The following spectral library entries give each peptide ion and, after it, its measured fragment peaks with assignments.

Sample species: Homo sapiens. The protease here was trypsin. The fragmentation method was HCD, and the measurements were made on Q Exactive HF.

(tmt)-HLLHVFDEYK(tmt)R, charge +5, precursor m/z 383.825
m/z 110.072 intensidad 100 [immonium H]; m/z 112.087 intensidad 2 [immonium R-NH3]; m/z 115.087 intensidad 1; m/z 116.071 intensidad 3; m/z 119.049 intensidad 2; m/z 120.081 intensidad 56 [immonium F]; m/z 120.083 intensidad 1; m/z 136.076 intensidad 13 [immonium Y]; m/z 158.092 intensidad 3 [y_1-NH3]; m/z 165.971 intensidad 1;
m/z 166.061 intensidad 2; m/z 170.121 intensidad 25; m/z 173.150 intensidad 2; m/z 175.119 intensidad 15 [y_1]; m/z 175.156 intensidad 2; m/z 176.160 intensidad 3; m/z 176.166 intensidad 1; m/z 178.134 intensidad 1; m/z 184.118 intensidad 5 [b_1²⁺]; m/z 186.153 intensidad 1;
m/z 188.160 intensidad 2; m/z 190.134 intensidad 1; m/z 199.180 intensidad 1; m/z 208.742 intensidad 3; m/z 208.749 intensidad 1; m/z 209.140 intensidad 5 [internal HV-CO]; m/z 217.082 intensidad 3 [internal DE-CO]; m/z 219.149 intensidad 2; m/z 223.155 intensidad 5 [internal LH-CO]; m/z 226.164 intensidad 2;
m/z 229.167 intensidad 2; m/z 230.170 intensidad 33 [whole tag]; m/z 230.177 intensidad 8; m/z 234.124 intensidad 3; m/z 234.825 intensidad 10; m/z 235.108 intensidad 2 [internal FD-CO]; m/z 237.134 intensidad 2 [internal HV]; m/z 244.157 intensidad 1 [b_4³⁺]; m/z 245.077 intensidad 3 [internal DE]; m/z 247.108 intensidad 3;
m/z 248.187 intensidad 3; m/z 251.150 intensidad 4 [internal LH]; m/z 255.969 intensidad 2; m/z 263.103 intensidad 3 [internal FD]; m/z 266.692 intensidad 3 [y_2²⁺]; m/z 273.980 intensidad 1; m/z 283.205 intensidad 1; m/z 313.243 intensidad 2; m/z 321.926 intensidad 1; m/z 330.270 intensidad 1;
m/z 334.731 intensidad 1; m/z 337.274 intensidad 4; m/z 339.234 intensidad 7 [a_1]; m/z 339.711 intensidad 1 [y_3-NH3²⁺]; m/z 339.936 intensidad 3; m/z 343.737 intensidad 2; m/z 348.224 intensidad 9 [y_3²⁺]; m/z 351.734 intensidad 12; m/z 364.234 intensidad 1 [internal LLH]; m/z 365.732 intensidad 11 [b_4²⁺];
m/z 365.952 intensidad 1; m/z 366.273 intensidad 7; m/z 367.229 intensidad 31 [b_1]; m/z 376.276 intensidad 3; m/z 386.260 intensidad 2; m/z 392.146 intensidad 2 [internal FDE]; m/z 401.269 intensidad 1; m/z 403.740 intensidad 5 [y_4-H2O²⁺]; m/z 412.745 intensidad 19 [y_4²⁺]; m/z 415.266 intensidad 1 [b_5²⁺];
m/z 452.318 intensidad 4 [a_2]; m/z 461.746 intensidad 1 [y_5-NH3²⁺]; m/z 470.259 intensidad 16 [y_5²⁺]; m/z 472.344 intensidad 2; m/z 479.310 intensidad 1; m/z 479.329 intensidad 2; m/z 480.313 intensidad 39 [b_2]; m/z 497.340 intensidad 1; m/z 515.351 intensidad 5 [y_2-NH3]; m/z 521.329 intensidad 2 [internal YK(tmt)];
m/z 538.317 intensidad 1; m/z 543.793 intensidad 16 [y_6²⁺]; m/z 546.315 intensidad 1 [b_7²⁺]; m/z 565.402 intensidad 3 [a_3]; m/z 593.327 intensidad 6 [y_7²⁺]; m/z 593.397 intensidad 44 [b_3]; m/z 635.408 intensidad 1; m/z 661.857 intensidad 1 [y_8²⁺]; m/z 666.356 intensidad 2; m/z 667.358 intensidad 3;
m/z 669.366 intensidad 2; m/z 678.414 intensidad 3 [y_3-NH3]; m/z 730.457 intensidad 2 [b_4]; m/z 765.398 intensidad 1 [internal DEYK(tmt)]; m/z 781.383 intensidad 2; m/z 782.384 intensidad 3; m/z 784.390 intensidad 2; m/z 928.452 intensidad 2; m/z 929.451 intensidad 4; m/z 1028.524 intensidad 1
Match confidence: very high

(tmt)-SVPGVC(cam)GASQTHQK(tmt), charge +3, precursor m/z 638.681
m/z 110.072 intensidad 80 [immonium H]; m/z 133.043 intensidad 25 [immonium C(cam)]; m/z 155.081 intensidad 15 [internal PG]; m/z 155.093 intensidad 4; m/z 159.076 intensidad 4 [internal AS]; m/z 159.140 intensidad 3; m/z 167.093 intensidad 5; m/z 173.150 intensidad 7; m/z 176.160 intensidad 4; m/z 176.166 intensidad 4;
m/z 186.153 intensidad 5; m/z 188.160 intensidad 4; m/z 188.166 intensidad 4; m/z 195.088 intensidad 6; m/z 198.087 intensidad 4 [internal SQ-H2O]; m/z 209.789 intensidad 10; m/z 209.795 intensidad 4; m/z 212.103 intensidad 5; m/z 213.087 intensidad 4; m/z 216.098 intensidad 8 [internal SQ];
m/z 218.059 intensidad 13 [internal C(cam)G]; m/z 219.637 intensidad 5; m/z 221.103 intensidad 4 [internal TH-H2O]; m/z 226.155 intensidad 7; m/z 230.170 intensidad 100 [whole tag]; m/z 230.177 intensidad 36; m/z 235.119 intensidad 5; m/z 239.114 intensidad 12 [internal TH]; m/z 249.098 intensidad 4; m/z 254.150 intensidad 13 [internal VPG];
m/z 255.155 intensidad 15; m/z 257.171 intensidad 6; m/z 266.124 intensidad 8 [internal HQ]; m/z 289.097 intensidad 14 [internal C(cam)GA]; m/z 289.207 intensidad 11 [a_1]; m/z 290.674 intensidad 14; m/z 301.208 intensidad 4; m/z 303.682 intensidad 9; m/z 317.202 intensidad 61 [b_1]; m/z 321.200 intensidad 26 [y_3²⁺];
m/z 323.171 intensidad 9; m/z 335.210 intensidad 7; m/z 340.705 intensidad 9; m/z 343.261 intensidad 5; m/z 354.703 intensidad 39; m/z 358.118 intensidad 5; m/z 360.251 intensidad 4; m/z 369.721 intensidad 13; m/z 370.266 intensidad 4; m/z 376.276 intensidad 91 [y_1];
m/z 384.297 intensidad 9; m/z 388.276 intensidad 28 [a_2]; m/z 398.232 intensidad 6; m/z 398.260 intensidad 8 [b_2-H2O]; m/z 404.238 intensidad 6; m/z 414.180 intensidad 7 [internal PGVC(cam)]; m/z 416.270 intensidad 86 [b_2]; m/z 438.267 intensidad 11; m/z 443.207 intensidad 4; m/z 480.267 intensidad 6;
m/z 486.324 intensidad 10 [y_2-H2O]; m/z 487.275 intensidad 4; m/z 487.308 intensidad 28 [y_2-NH3]; m/z 489.272 intensidad 4; m/z 504.334 intensidad 88 [y_2]; m/z 509.304 intensidad 8; m/z 513.336 intensidad 8; m/z 514.245 intensidad 5; m/z 516.305 intensidad 4; m/z 531.365 intensidad 4;
m/z 570.345 intensidad 81 [b_4]; m/z 580.341 intensidad 17; m/z 606.357 intensidad 4; m/z 610.387 intensidad 22; m/z 629.272 intensidad 5; m/z 641.393 intensidad 40 [y_3]; m/z 641.420 intensidad 29 [a_5]; m/z 669.413 intensidad 51 [b_5]; m/z 697.422 intensidad 10; m/z 708.400 intensidad 11;
m/z 742.441 intensidad 23 [y_4]; m/z 747.391 intensidad 4; m/z 762.451 intensidad 5; m/z 768.456 intensidad 4; m/z 829.443 intensidad 11 [b_6]; m/z 853.476 intensidad 4 [y_5-NH3]; m/z 870.500 intensidad 5 [y_5]; m/z 886.465 intensidad 16 [b_7]; m/z 890.508 intensidad 5; m/z 929.507 intensidad 9 [a_8];
m/z 957.502 intensidad 7 [b_8]; m/z 957.539 intensidad 4 [y_6]; m/z 1026.526 intensidad 4 [b_9-H2O]; m/z 1044.535 intensidad 9 [b_9]; m/z 1048.579 intensidad 5; m/z 1085.588 intensidad 6 [y_8]; m/z 1101.605 intensidad 6; m/z 1118.615 intensidad 5; m/z 1119.615 intensidad 50; m/z 1245.622 intensidad 6 [y_9]
Match confidence: very high

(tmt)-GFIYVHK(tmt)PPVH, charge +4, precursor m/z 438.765
m/z 110.072 intensidad 100 [immonium H]; m/z 111.069 intensidad 1; m/z 112.087 intensidad 2; m/z 115.087 intensidad 2; m/z 116.071 intensidad 1; m/z 119.049 intensidad 6; m/z 120.081 intensidad 12 [immonium F]; m/z 136.076 intensidad 55 [immonium Y]; m/z 138.066 intensidad 1 [y_1-H2O]; m/z 155.093 intensidad 1;
m/z 156.077 intensidad 50 [y_1]; m/z 158.093 intensidad 2; m/z 166.061 intensidad 3; m/z 167.118 intensidad 3 [internal PP-CO]; m/z 169.134 intensidad 7 [internal PV-CO]; m/z 173.150 intensidad 2; m/z 175.119 intensidad 6; m/z 185.128 intensidad 2; m/z 186.153 intensidad 3; m/z 188.160 intensidad 1;
m/z 188.166 intensidad 1; m/z 195.113 intensidad 6 [internal PP]; m/z 197.129 intensidad 1 [internal PV]; m/z 209.140 intensidad 2; m/z 211.658 intensidad 2; m/z 214.165 intensidad 2; m/z 215.139 intensidad 6; m/z 220.108 intensidad 2; m/z 229.167 intensidad 3; m/z 230.170 intensidad 73 [whole tag];
m/z 230.176 intensidad 7; m/z 234.168 intensidad 3; m/z 235.119 intensidad 2; m/z 235.144 intensidad 1; m/z 237.134 intensidad 4 [y_2-H2O]; m/z 248.166 intensidad 2; m/z 248.181 intensidad 6; m/z 255.145 intensidad 4 [y_2]; m/z 259.197 intensidad 3 [a_1]; m/z 265.130 intensidad 2;
m/z 266.186 intensidad 4; m/z 287.191 intensidad 15 [b_1]; m/z 294.181 intensidad 8 [internal PPV]; m/z 310.690 intensidad 1; m/z 312.192 intensidad 11; m/z 313.243 intensidad 5; m/z 317.193 intensidad 2; m/z 330.270 intensidad 2; m/z 343.262 intensidad 1; m/z 352.198 intensidad 8 [y_3];
m/z 376.276 intensidad 3; m/z 386.260 intensidad 23; m/z 400.199 intensidad 1 [internal YVH]; m/z 406.265 intensidad 22 [a_2]; m/z 406.782 intensidad 1; m/z 430.278 intensidad 2; m/z 433.258 intensidad 2; m/z 434.260 intensidad 46 [b_2]; m/z 449.251 intensidad 19 [y_4]; m/z 455.317 intensidad 4 [internal K(tmt)P];
m/z 458.264 intensidad 1; m/z 472.289 intensidad 2 [y_6²⁺]; m/z 478.297 intensidad 3; m/z 483.313 intensidad 3; m/z 495.324 intensidad 8 [internal HK(tmt)]; m/z 500.357 intensidad 1; m/z 517.300 intensidad 1; m/z 519.349 intensidad 13 [a_3]; m/z 523.320 intensidad 5; m/z 545.296 intensidad 2;
m/z 546.343 intensidad 2; m/z 547.294 intensidad 1; m/z 547.344 intensidad 39 [b_3]; m/z 580.880 intensidad 1; m/z 593.342 intensidad 2; m/z 594.392 intensidad 2 [internal VHK(tmt)]; m/z 620.372 intensidad 2; m/z 623.444 intensidad 3; m/z 651.440 intensidad 3 [internal K(tmt)PPV]; m/z 664.370 intensidad 1;
m/z 682.413 intensidad 7 [a_4]; m/z 692.363 intensidad 3; m/z 709.406 intensidad 2; m/z 710.408 intensidad 25 [b_4]; m/z 781.483 intensidad 2 [a_5]; m/z 806.510 intensidad 1 [y_5]; m/z 809.476 intensidad 7 [b_5]
Match confidence: very high